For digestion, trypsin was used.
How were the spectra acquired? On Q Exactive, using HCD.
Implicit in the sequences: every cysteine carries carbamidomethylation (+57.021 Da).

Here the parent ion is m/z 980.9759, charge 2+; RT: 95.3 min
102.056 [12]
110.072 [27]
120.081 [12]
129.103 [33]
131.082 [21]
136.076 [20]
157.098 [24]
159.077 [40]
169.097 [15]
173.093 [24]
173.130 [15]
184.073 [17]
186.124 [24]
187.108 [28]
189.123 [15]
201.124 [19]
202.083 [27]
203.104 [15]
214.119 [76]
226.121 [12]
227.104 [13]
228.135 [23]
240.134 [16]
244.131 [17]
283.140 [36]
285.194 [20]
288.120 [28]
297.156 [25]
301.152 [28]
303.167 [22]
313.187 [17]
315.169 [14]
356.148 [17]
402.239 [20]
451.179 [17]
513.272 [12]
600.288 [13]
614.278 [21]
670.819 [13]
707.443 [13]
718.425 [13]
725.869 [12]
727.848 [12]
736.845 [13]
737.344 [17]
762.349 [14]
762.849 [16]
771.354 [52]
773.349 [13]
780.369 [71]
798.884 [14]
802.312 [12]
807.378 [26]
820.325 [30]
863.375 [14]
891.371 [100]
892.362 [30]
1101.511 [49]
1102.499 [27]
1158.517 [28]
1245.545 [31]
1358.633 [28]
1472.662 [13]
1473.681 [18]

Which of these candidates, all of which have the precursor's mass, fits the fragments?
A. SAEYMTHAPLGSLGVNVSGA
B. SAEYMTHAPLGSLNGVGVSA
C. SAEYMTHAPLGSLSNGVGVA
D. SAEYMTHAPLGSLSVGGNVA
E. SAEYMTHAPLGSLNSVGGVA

Answer: E, SAEYMTHAPLGSLNSVGGVA.

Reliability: secure
Peak assignments: 189.123 is y(2) | 303.167 is y(4) | 402.239 is y(5) | 159.077 is b(2) | 288.120 is b(3) | 451.179 is b(4) | 820.325 is b(7) | 891.371 is b(8) | 1101.511 is b(10) | 1158.517 is b(11) | 1245.545 is b(12) | 1358.633 is b(13) | 1472.662 is b(14) | 736.845 is b(14)++ | 780.369 is b(15)++ | 228.135 is y(3)-H2O | 802.312 is b(7)-H2O | 614.278 is b(12)-H2O++ | 670.819 is b(13)-H2O++ | 727.848 is b(14)-H2O++ | 771.354 is b(15)-H2O++ | 131.082 is a(2) | 863.375 is a(8) | 129.103 is int VG-CO | 157.098 is int VG | 169.097 is int AP | 173.130 is int SL-CO | 184.073 is int NS-H2O | 187.108 is int SV | 201.124 is int SL | 202.083 is int NS | 214.119 is int VGG | 244.131 is int SVG | 283.140 is int NSV-H2O | 301.152 is int NSV | 313.187 is int VGGV | 102.056 is immonium E | 110.072 is immonium H | 136.076 is immonium Y | 737.344 is b(14)++ isotope